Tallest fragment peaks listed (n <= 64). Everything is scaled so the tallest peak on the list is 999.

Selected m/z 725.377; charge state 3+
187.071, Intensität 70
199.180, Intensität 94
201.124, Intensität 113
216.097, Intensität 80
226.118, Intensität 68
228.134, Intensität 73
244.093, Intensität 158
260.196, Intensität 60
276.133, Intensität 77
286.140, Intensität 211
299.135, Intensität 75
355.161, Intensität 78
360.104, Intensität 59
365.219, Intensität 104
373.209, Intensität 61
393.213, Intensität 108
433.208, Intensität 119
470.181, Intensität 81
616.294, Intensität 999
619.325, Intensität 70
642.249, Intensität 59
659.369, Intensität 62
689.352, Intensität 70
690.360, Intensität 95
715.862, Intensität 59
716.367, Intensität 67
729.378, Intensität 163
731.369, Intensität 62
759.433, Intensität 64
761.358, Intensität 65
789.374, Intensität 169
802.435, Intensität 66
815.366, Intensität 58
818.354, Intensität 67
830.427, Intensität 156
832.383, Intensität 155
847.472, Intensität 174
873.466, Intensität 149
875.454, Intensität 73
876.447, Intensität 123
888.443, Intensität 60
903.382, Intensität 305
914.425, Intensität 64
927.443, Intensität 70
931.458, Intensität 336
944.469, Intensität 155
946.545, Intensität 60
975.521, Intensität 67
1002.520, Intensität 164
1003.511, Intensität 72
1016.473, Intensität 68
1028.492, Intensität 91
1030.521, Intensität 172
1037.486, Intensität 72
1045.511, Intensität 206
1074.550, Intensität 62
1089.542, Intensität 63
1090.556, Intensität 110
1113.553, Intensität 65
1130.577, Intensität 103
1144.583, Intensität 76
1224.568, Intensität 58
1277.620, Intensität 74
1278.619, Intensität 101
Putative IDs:
1) INN(+0.98)AAFEAVVVTNTIPQEDK, probability 90%
2) IN(+0.98)NAAFEAVVVTNTIPQEDK, probability 10%
PTMs: deamidation on N3
Molecular formula: C95H152N24O34
Calculated monoisotopic mass: 2173.0903 Da
Share of listed intensity explained: 40%
Backbone bonds with an ion: 9 of 19
Observed mass: 2173.109 Da
Order not fixed by the main ion series: I1-N2, N3-A8, P16-K20
Ions assigned (best match): 228.134 -> b2; 355.161 -> internal-PQE; 616.294 -> y5; 729.378 -> y6; 830.427 -> y7; 832.383 -> b8; 914.425 -> b9-NH3; 927.443 -> y8-NH3; 931.458 -> b9; 944.469 -> y8; 1002.520 -> a10; 1028.492 -> y9-NH3; 1030.521 -> b10; 1045.511 -> y9; 1144.583 -> y10

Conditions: The biological material was derived from Homo sapiens. Sample conditions: run type: fraction series; material: cell lysate tryptic digest; method: 2D SCX-RP UHPLC-MS/MS, long gradients; fraction: SCX 10 mM salt step. Digest: trypsin. Fragmentation: HCD.